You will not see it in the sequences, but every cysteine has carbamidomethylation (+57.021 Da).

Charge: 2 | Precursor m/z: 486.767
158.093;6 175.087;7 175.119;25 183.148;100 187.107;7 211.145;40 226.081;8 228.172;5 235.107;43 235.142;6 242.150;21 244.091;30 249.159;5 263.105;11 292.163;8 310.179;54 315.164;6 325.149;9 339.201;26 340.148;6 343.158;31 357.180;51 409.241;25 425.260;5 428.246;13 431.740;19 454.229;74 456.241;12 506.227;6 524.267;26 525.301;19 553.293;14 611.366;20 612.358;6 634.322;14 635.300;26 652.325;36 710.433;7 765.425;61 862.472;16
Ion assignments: 175.119 is y1 +R; 425.260 is y3 +LH; 611.366 is y5 +SV; 710.433 is y6 +V; 263.105 is b2 +DF; 158.093 is y1-NH3; 235.107 is a2
Candidate peptides: {"DFVSVLHR": "90%"}
Theoretical neutral mass: 971.5189 Da; Intensity explained: 13%; Measured neutral mass: 971.519 Da; Residues whose order the peaks leave open: D1-F2, S4-V5, L6-H7

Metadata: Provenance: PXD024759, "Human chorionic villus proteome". Sample source (organism): Homo sapiens. Recorded for this sample: material: chorionic villus. Digestion was done with trypsin. Instrument | Q Exactive.